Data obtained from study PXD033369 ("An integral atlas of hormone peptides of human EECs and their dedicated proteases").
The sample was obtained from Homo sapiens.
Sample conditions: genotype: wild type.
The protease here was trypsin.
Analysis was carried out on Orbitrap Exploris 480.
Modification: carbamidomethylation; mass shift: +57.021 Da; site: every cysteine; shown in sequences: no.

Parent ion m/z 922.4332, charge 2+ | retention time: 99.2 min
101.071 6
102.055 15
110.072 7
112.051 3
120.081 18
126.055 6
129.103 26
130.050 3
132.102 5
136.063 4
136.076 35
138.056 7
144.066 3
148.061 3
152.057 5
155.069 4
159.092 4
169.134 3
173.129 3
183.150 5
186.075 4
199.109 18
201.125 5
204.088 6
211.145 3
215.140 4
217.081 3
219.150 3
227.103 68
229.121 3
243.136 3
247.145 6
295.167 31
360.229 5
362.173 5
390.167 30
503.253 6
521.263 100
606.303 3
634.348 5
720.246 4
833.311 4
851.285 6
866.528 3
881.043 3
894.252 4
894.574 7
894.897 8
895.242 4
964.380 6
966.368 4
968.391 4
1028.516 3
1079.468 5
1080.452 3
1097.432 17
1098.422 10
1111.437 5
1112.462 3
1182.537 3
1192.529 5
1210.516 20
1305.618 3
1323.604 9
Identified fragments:
132.102  y_1
295.167  y_2
521.263  y_4
634.348  y_5
247.145  b_2
360.229  b_3
606.303  b_5
968.391  b_8
1097.432  b_9
1210.516  b_10
1323.604  b_11
503.253  y_4-H2O
219.150  a_2
183.150  IP-CO internal
199.109  PE-CO internal
211.145  IP internal
215.140  EL-CO internal
227.103  PE internal
243.136  EL internal
390.167  PEY internal
102.055  immonium E
120.081  immonium F
136.076  immonium Y
Top candidate: VFIMDSCDELIPEYL
Posterior probability: 99%
Modifications: only the fixed ones
Molecular formula: C83H126N16O27S2
Share of listed intensity explained: 67%
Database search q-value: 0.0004
Precursor neutral mass: 1842.852 Da
Cleavage: one end was not made by the enzyme